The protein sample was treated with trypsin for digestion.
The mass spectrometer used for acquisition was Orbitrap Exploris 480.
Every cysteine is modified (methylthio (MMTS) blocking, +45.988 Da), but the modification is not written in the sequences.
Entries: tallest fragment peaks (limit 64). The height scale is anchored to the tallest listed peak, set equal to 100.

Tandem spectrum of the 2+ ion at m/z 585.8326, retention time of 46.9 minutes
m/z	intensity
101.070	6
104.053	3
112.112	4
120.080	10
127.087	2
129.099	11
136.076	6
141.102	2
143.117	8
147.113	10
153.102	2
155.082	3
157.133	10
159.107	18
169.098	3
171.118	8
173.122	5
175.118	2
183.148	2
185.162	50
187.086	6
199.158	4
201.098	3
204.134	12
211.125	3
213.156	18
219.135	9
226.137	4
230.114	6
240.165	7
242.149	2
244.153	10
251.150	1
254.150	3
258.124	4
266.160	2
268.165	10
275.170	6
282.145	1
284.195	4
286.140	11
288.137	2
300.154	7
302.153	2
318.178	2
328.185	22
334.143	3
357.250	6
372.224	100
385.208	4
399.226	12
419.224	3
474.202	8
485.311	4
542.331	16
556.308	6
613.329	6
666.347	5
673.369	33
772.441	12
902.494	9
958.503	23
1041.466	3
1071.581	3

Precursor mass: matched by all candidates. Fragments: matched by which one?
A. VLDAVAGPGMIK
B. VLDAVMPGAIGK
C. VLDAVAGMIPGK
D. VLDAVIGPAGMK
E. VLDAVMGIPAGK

VLDAVMGIPAGK (E).

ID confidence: 99%
Fragment assignments: imm. M (104.053) | internal-PA-CO (141.102) | y1+ (147.113) | internal-PA (169.098) | a2+ (185.162) | y2+ (204.134) | b2+ (213.156) | internal-GIP (268.165) | y3+ (275.170) | internal-DAV (286.140) | internal-VMG (288.137) | internal-LDA (300.154) | internal-AVM (302.153) | b3+ (328.185) | y4+ (372.224) | b4+ (399.226) | y5+ (485.311) | y6+ (542.331) | y7+ (673.369) | y8+ (772.441) | y10+ (958.503) | y11+ (1071.581)